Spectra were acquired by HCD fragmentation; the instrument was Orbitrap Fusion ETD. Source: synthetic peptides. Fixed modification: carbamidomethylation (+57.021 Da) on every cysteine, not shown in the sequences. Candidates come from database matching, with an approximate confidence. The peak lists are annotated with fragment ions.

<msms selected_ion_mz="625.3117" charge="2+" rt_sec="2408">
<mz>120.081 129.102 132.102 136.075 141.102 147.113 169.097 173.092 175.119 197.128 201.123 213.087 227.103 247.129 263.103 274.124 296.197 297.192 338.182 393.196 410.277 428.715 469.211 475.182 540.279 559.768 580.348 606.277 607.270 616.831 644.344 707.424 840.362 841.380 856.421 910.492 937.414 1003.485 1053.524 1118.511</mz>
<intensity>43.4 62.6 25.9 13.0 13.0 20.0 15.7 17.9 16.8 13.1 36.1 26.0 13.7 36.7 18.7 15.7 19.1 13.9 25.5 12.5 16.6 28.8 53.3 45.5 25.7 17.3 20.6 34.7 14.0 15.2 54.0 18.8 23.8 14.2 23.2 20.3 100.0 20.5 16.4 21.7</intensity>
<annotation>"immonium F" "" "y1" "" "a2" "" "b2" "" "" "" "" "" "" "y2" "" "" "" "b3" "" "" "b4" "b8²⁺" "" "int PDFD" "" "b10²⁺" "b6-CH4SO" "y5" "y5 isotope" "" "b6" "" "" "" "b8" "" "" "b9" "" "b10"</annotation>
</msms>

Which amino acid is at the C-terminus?
L/I (leucine or isoleucine).

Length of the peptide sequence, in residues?
Number of residues: 11.

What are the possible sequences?
  APKISM(+15.99)PDFDL 0.99

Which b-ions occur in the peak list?
b2, b3, b4, b6, b8, b9 and b10.

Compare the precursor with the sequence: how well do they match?
+2.3 ppm, based on a calculated m/z of 625.3103.

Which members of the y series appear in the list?
y1, y2 and y5.